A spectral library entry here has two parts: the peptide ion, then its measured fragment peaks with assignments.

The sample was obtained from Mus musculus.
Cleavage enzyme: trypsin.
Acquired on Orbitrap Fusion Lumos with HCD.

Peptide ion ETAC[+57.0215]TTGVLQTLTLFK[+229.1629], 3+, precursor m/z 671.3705
<pre>
120.081 (4) [Imm-F]
133.043 (7) [Imm-C(cam)]
140.071 (4)
178.199 (5)
178.205 (7)
185.092 (6)
187.144 (16) [TL-CO internal]
195.077 (7)
197.129 (4) [TL-H2O internal]
212.103 (7)
213.087 (9) [b2-H2O+]
215.139 (7) [TL internal]
230.170 (21) [tag ion]
238.119 (4)
242.150 (8) [LQ internal]
258.145 (4) [TGV internal]
284.124 (6) [b3-H2O+]
298.176 (5)
301.151 (5)
325.187 (8)
376.276 (55) [y1+]
424.198 (4)
477.324 (5)
523.344 (100) [y2+]
549.324 (6)
586.340 (5)
590.408 (5)
628.240 (4)
636.428 (34) [y3+]
663.388 (5)
685.261 (8)
703.272 (5) [b7-H2O+]
721.282 (4) [b7+]
737.476 (53) [y4+]
802.340 (8) [b8-H2O+]
820.350 (7) [b8+]
850.559 (8) [y5+]
904.461 (6)
951.607 (6) [y6+]
952.610 (7)
</pre>
Estimated probability: 99%

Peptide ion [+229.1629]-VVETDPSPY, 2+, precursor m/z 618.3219
<pre>
136.076 (3) [Imm-Y]
157.097 (4) [PS-CO internal]
167.081 (3) [PS-H2O internal]
175.119 (2)
178.198 (3)
178.204 (14)
182.081 (3) [y1+]
185.092 (4) [PS internal]
195.076 (3)
230.170 (23) [tag ion]
233.128 (2)
279.134 (92) [y2+]
301.244 (12) [a1+]
329.239 (29) [b1+]
366.166 (2) [y3+]
376.151 (3)
376.276 (7)
400.312 (3) [a2+]
428.307 (19) [b2+]
463.307 (2)
529.355 (6) [a3+]
557.349 (28) [b3+]
586.349 (2)
614.369 (2)
630.401 (3) [a4+]
640.386 (4) [b4-H2O+]
658.397 (12) [b4+]
675.424 (3)
701.439 (5)
729.398 (2)
755.413 (8) [b5-H2O+]
757.430 (2)
773.424 (100) [b5+]
782.497 (3)
826.487 (2)
870.477 (8) [b6+]
911.503 (1)
929.513 (18) [a7+]
939.498 (11) [b7-H2O+]
957.508 (15) [b7+]
</pre>
Estimated probability: 99%